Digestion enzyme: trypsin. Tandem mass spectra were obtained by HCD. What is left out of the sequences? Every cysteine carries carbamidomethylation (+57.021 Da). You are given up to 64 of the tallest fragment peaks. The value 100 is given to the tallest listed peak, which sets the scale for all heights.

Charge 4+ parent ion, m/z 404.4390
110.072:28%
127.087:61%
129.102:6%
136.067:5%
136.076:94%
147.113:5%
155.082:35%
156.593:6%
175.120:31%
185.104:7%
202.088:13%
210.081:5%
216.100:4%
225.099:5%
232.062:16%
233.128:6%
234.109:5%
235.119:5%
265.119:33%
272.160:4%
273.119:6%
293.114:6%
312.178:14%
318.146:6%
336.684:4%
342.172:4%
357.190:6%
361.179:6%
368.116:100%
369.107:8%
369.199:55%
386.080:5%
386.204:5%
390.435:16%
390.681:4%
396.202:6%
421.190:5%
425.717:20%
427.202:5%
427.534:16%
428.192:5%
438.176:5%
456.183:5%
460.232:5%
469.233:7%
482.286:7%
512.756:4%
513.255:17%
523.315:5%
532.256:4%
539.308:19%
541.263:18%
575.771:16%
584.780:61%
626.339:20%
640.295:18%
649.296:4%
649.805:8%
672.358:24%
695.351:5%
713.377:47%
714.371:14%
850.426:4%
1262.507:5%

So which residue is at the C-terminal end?
R (arginine).

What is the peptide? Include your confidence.
GPYESGSSHSSGLGHR
Probability: 99%

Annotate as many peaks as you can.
{"110.07": "imm(H)", "127.09": "a2", "136.08": "imm(Y)", "155.08": "b2", "156.59": "y2++", "175.12": "y1", "185.10": "y3++", "225.10": "internal SH", "265.12": "internal YE-CO", "293.11": "internal YE", "312.18": "y2", "318.15": "b3", "342.17": "y10+++", "357.19": "y7++", "361.18": "y11+++", "369.20": "y3", "425.72": "y8++", "460.23": "y9-H2O++", "469.23": "y9++", "482.29": "y4", "512.76": "y10++", "532.26": "y11-H2O++", "539.31": "y5", "541.26": "y11++", "575.77": "y12-H2O++", "584.78": "y12++", "626.34": "y6", "640.30": "y13-H2O++", "649.30": "y13++", "695.35": "y7-H2O", "713.38": "y7", "850.43": "y8"}